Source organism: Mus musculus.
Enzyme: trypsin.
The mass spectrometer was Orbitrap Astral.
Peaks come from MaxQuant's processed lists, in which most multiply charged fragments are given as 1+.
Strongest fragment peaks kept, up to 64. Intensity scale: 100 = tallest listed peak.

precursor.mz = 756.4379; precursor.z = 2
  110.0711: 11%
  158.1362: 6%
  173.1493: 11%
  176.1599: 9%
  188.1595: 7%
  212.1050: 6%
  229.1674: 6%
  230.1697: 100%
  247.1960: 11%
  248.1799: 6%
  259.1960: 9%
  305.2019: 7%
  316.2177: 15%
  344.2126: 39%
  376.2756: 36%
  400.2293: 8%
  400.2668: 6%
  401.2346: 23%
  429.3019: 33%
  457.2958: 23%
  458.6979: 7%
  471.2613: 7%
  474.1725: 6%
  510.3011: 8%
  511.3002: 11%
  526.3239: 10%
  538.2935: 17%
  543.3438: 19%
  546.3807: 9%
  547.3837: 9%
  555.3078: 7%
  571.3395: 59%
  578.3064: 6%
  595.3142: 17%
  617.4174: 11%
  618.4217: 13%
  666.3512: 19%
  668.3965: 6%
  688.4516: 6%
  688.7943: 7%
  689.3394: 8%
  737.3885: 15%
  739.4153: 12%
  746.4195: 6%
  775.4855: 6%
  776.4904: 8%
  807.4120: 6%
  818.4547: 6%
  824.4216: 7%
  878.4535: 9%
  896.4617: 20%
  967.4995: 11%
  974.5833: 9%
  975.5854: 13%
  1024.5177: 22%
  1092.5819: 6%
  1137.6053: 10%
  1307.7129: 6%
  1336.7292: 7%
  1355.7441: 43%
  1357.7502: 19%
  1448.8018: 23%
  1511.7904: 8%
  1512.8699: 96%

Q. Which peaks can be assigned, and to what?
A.
376.2756 → y(1) +K[+229.1629]
546.3807 → y(3) +GL
617.4174 → y(4) +A
688.4516 → y(5) +A
775.4855 → y(6) +S
974.5833 → y(9) +GAA
344.2126 → b(1) +[+229.1629]-N
401.2346 → b(2) +G
538.2935 → b(3) +H
595.3142 → b(4) +G
666.3512 → b(5) +A
737.3885 → b(6) +A
824.4216 → b(7) +S
316.2177 → a(1)
510.3011 → a(3)
110.0711 → H immonium
230.1697 → cleaved tag

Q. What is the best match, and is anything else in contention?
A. [+229.1629]-NGHGAASAAGLK[+229.1629]
Assignment confidence: very high

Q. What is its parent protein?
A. Ethanolamine-phosphate cytidylyltransferase (Pcyt2, Q922E4), residues 4 to 15 (not unique: other genes encoding it, 1).

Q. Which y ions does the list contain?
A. y1, y3, y4, y5, y6 and y9.

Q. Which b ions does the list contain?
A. b1, b2, b3, b4, b5, b6 and b7.